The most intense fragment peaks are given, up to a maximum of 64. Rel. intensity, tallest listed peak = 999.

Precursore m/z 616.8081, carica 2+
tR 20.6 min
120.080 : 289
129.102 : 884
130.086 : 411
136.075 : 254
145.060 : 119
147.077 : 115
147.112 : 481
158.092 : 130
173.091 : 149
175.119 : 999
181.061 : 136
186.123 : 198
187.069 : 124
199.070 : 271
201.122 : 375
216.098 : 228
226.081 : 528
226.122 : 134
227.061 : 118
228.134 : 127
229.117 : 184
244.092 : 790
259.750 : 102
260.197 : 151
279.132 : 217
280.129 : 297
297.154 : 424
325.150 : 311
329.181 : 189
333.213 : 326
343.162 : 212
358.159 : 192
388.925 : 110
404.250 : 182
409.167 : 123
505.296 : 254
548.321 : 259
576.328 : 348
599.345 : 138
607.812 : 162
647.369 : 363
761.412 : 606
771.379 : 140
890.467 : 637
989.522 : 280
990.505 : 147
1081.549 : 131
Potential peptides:
1. ENVENAATASVK: confident
Elemental formula: C50H85N15O21; Precursor mass error: -2.3 ppm; Explained intensity: 52%; Bonds covered: 9 of 11; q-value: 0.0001
Assignments: y1-H2O = 129.102, b2 = 244.092, y8 = 761.412, b2-H2O = 226.081, y1 = 147.112, y1-NH3 = 130.086, int. VE-CO = 201.122, y7 = 647.369, y6 = 576.328, y3 = 333.213, b3-H2O = 325.150, y10 = 989.522, y5 = 505.296, a2 = 216.098, b3 = 343.162, int. VE = 229.117, y4 = 404.250, int. AT = 173.091

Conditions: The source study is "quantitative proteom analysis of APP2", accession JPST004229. Biological source: Arabidopsis thaliana. Proteolysis: trypsin. Fragmentation was carried out by HCD, with Orbitrap Exploris 480 as the instrument.